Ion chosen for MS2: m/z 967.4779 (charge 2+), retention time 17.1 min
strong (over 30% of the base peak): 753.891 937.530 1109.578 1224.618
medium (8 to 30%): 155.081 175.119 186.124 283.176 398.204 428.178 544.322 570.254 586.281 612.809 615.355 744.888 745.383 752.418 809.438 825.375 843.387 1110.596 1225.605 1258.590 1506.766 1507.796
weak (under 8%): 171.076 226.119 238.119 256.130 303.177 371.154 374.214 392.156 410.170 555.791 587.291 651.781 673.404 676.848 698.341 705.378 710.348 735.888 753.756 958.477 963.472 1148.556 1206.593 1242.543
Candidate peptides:
  GPTGDPGKN[Deamidated]GDKGHAGLAGAR - secure, 99%
Formula: C79H128N28O29 | Monoisotopic mass: 1932.9402 Da | Error: +0.5 ppm | Explained intensity: 76% | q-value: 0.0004 | Neutral mass: 1932.941 Da | Stretches of unproven order: G1-P2, G4-D5, G10-D11, G16-L17, G19-A20
Peak annotations:
  155.081 b2
  175.119 y1
  186.124 internal GK
  238.119 b3-18
  256.130 b3
  283.176 internal PGK
  303.177 y3
  371.154 internal PTGD
  374.214 y4
  398.204 internal DPGK
  410.170 b5-18
  428.178 b5
  544.322 y6
  570.254 internal PGKN[Deamidated]GD
  612.809 y13^2
  615.355 y7
  651.781 b14-17^2
  676.848 y14^2
  705.378 y15^2
  710.348 b8
  744.888 y16-18^2
  745.383 y16-17^2
  752.418 y8
  753.891 y16^2
  809.438 y9
  825.375 b9
  937.530 y10
  958.477 prec-18^2
  1109.578 y12
  1206.593 y13-18
  1224.618 y13
  1506.766 y16

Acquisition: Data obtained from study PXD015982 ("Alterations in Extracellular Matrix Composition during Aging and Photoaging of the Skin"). The sample was taken from Homo sapiens. Sample details: material: skin, inner arm (sun-protected). The digestion used trypsin. For these measurements the instrument was LTQ Orbitrap Velos.